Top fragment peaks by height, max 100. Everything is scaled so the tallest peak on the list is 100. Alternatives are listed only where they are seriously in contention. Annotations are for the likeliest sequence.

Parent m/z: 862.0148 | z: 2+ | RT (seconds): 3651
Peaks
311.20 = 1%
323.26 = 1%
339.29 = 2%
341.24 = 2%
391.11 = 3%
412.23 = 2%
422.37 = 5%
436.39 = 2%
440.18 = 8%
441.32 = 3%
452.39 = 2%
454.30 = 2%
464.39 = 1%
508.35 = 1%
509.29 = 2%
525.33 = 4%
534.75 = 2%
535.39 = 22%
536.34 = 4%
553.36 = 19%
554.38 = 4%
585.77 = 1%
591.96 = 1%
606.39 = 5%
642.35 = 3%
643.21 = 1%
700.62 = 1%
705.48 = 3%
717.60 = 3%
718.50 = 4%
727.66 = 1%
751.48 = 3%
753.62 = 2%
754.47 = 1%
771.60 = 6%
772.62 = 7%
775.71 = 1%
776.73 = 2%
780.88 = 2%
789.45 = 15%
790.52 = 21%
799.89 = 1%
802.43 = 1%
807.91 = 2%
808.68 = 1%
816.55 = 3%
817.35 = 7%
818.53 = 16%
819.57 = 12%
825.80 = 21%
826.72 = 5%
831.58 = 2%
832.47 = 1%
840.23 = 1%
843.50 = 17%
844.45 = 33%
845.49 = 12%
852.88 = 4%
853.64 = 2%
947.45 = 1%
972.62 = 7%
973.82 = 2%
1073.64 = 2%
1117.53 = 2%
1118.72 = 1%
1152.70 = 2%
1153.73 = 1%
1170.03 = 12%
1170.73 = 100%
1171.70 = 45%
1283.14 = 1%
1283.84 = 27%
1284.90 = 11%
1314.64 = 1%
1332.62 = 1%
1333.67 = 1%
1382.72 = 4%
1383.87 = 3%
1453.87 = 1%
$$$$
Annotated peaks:
606.39 → y5
705.48 → y6
972.62 → y9
1170.73 → y11
1283.84 → y12
642.35 → y12(2+)
440.18 → b5
553.36 → b6
751.48 → b8
1152.70 → y11-H2O
718.50 → y14-H2O(2+)
422.37 → b5-H2O
535.39 → b6-H2O
525.33 → a6
441.32 → b5 13C
554.38 → b6 13C
973.82 → y9 13C
1171.70 → y11 13C
1284.90 → y12 13C
Ranked matches:
1. TPAAVLPTPVAVSQPIR(+6)	very strong
Modified residues: a heavy SILAC label on R17
Calculated monoisotopic mass: 1722.0135 Da
Precursor mass error: +0.9 ppm
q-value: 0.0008
Organism: Mus musculus
Neutral mass: 1722.015 Da
Stretches of unproven order: T1-V5, P7-T8, P9-A11, S13-R17

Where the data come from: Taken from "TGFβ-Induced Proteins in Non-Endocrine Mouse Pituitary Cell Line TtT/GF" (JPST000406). This one is from Mus musculus. The sample: strain: TtT/GF; material: cultured cells; silac mix: vehicle (light) and SB431542 TGFβ receptor I inhibitor (heavy); fraction: fraction 21. The proteins had been digested by trypsin. MS instrument: LTQ Orbitrap. Fragments were measured at unit resolution, so match them within 0.5 m/z.